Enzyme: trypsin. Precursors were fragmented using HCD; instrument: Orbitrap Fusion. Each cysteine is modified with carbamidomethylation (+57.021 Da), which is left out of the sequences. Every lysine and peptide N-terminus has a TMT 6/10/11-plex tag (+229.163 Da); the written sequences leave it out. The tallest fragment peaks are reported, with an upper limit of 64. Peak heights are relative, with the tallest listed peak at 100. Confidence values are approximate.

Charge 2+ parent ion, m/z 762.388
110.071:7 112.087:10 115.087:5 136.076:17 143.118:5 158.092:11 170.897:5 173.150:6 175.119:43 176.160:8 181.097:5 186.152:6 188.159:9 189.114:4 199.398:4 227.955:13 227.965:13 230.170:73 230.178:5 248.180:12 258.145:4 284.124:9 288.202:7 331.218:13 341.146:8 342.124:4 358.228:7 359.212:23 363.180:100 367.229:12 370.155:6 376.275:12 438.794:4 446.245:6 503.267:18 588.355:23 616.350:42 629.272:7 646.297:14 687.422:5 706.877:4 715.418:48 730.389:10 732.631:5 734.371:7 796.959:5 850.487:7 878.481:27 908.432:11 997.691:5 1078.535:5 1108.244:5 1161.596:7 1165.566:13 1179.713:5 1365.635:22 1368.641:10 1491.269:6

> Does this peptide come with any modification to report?
No, nothing to report.

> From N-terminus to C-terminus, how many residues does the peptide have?
Number of residues: 12.

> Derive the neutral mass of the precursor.
From (m/z − 1.00728) × 2 we get 1522.761 Da.

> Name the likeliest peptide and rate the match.
* ESGIVYPADGMR - 99%

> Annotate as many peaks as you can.
imm R-NH3 112.087 | imm Y 136.076 | y1-NH3 158.092 | y1 175.119 | whole tag 230.170 | internal SGI 258.145 | internal PAD 284.124 | a1 331.218 | internal PADG 341.146 | b1 359.212 | y3 363.180 | b2 446.245 | b3 503.267 | a4 588.355 | b4 616.350 | y6-NH3 629.272 | y6 646.297 | a5 687.422 | b5 715.418 | a6 850.487 | b6 878.481 | y8 908.432 | y10 1078.535 | b9 1161.596 | y11 1165.566

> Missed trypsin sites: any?
No missed sites.

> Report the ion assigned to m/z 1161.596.
Peak m/z 1161.596 -> b9: the first 9 residues (ESGIVYPAD), charge 1+.

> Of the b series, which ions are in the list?
b1, b2, b3, b4, b5, b6 and b9.

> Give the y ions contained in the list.
y1, y3, y6, y8, y10 and y11.